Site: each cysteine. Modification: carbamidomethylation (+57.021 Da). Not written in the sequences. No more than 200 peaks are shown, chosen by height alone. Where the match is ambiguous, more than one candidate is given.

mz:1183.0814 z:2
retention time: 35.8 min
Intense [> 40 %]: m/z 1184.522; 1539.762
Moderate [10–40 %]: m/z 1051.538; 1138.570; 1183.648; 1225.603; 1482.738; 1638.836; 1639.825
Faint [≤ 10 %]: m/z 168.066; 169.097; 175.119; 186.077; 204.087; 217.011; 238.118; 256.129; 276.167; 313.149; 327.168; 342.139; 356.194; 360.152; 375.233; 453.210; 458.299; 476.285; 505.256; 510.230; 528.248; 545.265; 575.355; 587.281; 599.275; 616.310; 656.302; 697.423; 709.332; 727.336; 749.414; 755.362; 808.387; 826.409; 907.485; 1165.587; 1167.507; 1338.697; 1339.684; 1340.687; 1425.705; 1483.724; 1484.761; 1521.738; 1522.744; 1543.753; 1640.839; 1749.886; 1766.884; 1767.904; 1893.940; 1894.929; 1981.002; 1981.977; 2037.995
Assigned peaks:
m/z 175.119: y1
m/z 276.167: y2
m/z 375.233: y3
m/z 476.285: y4
m/z 575.355: y5
m/z 749.414: y7
m/z 907.485: y9
m/z 1051.538: y11
m/z 1138.570: y12
m/z 1225.603: y13
m/z 1338.697: y14
m/z 1425.705: y15
m/z 1482.738: y16
m/z 1539.762: y17
m/z 1638.836: y18
m/z 1766.884: y19
m/z 1981.977: y22
m/z 169.097: b2
m/z 327.168: b4
m/z 528.248: b7
m/z 599.275: b8
m/z 727.336: b9
m/z 826.409: b10
m/z 1521.738: y17-H2O
m/z 1749.886: y19-NH3
m/z 453.210: b6-H2O
m/z 510.230: b7-H2O
m/z 709.332: b9-H2O
m/z 808.387: b10-H2O
m/z 238.118: internal PAS-H2O
m/z 256.129: internal PAS
m/z 313.149: internal PASG
m/z 356.194: internal GAQV
m/z 1522.744: y17-H2O 13C
m/z 1639.825: y18 13C
m/z 1640.839: y18 13C2
Peptide call: APASGSGAQVGGSISSGSSASSVTVTR
Posterior probability: 0.95
Monoisotopic mass: 2364.1517 Da | Mass error: -1.5 ppm | Explained intensity: 71% | Bond coverage: 20 of 26

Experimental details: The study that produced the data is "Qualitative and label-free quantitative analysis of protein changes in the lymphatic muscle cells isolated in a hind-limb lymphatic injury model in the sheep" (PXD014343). The sample under study is from Ovis aries. Experimental condition: material: primary lymphatic muscle cells (cultured); medium: DMEM high glucose with 10% fetal bovine serum; pooling: cells pooled from three sheep by leg of origin. Digest: trypsin. The data come from Q Exactive.